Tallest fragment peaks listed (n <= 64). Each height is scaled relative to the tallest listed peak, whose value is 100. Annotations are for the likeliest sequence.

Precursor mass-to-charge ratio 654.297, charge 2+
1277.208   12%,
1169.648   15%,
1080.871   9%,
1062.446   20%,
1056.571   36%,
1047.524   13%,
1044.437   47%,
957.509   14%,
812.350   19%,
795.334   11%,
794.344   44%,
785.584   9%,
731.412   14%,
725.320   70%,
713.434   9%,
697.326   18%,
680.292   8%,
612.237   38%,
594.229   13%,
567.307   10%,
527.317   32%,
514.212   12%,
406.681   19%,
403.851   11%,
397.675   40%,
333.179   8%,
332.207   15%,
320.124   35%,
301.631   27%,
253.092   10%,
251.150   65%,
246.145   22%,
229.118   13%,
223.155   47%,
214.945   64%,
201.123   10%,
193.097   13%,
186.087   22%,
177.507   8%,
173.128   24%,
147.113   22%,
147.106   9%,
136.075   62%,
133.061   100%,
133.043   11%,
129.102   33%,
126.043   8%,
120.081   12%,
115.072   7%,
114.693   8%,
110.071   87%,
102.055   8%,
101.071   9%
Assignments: 133.061 y1, 246.145 y2, 333.179 y3, 253.092 b2, 612.237 b6, 725.320 b7, 812.350 b8, 406.681 b8++, 1062.446 b10, 229.118 y2-NH3, 594.229 b6-H2O, 794.344 b8-H2O, 795.334 b8-NH3, 397.675 b8-H2O++, 1044.437 b10-H2O, 697.326 a7, 173.128 int IS-CO, 201.123 int IS, 110.071 immonium H, 136.075 immonium Y
Plausible peptides:
  HDSASNISYSLN (0.99)
Mods: none; Chemical formula: C54H82N16O22; Theoretical neutral mass: 1306.5790 Da; Matched intensity: 52%; Backbone bonds with an ion: 7 of 11; Neutral mass: 1306.579 Da; Termini: one end was not made by the enzyme; Order not shown by the fragments: H1-D2, S3-N6

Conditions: Proteolytic enzyme: trypsin. The experiment used Q Exactive HF-X as its mass spectrometer. Multiply charged fragments may be listed at their singly charged m/z, since the data were charge-deconvoluted.